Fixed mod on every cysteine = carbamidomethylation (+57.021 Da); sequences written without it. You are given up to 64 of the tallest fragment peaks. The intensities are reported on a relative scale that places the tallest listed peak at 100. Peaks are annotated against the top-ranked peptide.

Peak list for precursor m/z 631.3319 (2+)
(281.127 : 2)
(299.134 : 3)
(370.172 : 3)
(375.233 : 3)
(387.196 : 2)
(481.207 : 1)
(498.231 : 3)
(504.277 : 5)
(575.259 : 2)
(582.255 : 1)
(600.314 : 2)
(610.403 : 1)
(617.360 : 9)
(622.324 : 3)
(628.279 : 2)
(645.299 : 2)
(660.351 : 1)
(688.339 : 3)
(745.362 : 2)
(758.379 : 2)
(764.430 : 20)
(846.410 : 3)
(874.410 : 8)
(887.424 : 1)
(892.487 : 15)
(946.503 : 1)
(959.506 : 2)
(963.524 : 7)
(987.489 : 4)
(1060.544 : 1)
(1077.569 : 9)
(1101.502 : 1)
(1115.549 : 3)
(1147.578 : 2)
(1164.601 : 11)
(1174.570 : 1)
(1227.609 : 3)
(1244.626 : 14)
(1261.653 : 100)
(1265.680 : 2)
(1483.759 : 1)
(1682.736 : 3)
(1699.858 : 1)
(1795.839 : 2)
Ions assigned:
- 375.233: y3 +SIR
- 504.277: y4 +E
- 617.360: y5 +L
- 764.430: y6 +F
- 892.487: y7 +Q
- 963.524: y8 +A
- 1077.569: y9 +N
- 1164.601: y10 +S
- 299.134: b3 +PSN
- 370.172: b4 +A
- 498.231: b5 +Q
- 645.299: b6 +F
- 758.379: b7 +L
- 887.424: b8 +E
- 946.503: y8-NH3
- 1060.544: y9-NH3
- 1147.578: y10-NH3
- 281.127: b3-H2O
- 481.207: b5-NH3
- 622.324: parent-H2O++
- 1261.653: parent
Shortlist:
- PSNAQFLESIR (prob. 99%)
Mods: none
Precursor mass error: +2.4 ppm
Backbone bonds with an ion: 8 of 10
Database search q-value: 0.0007
Protein: NSFL1 cofactor p47 (Nsfl1c, Q9CZ44)
Location: 204-214
Organism: Mus musculus
Precursor neutral mass: 1260.649 Da
Order not shown by the fragments: S9-R11

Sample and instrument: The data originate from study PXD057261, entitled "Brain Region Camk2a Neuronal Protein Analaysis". The sample material stems from Mus musculus. Recorded for this sample: extract: BONCAT-labelled protein enrichment (DBCO beads). Digestion of the proteins employed trypsin. The instrument used was timsTOF Pro.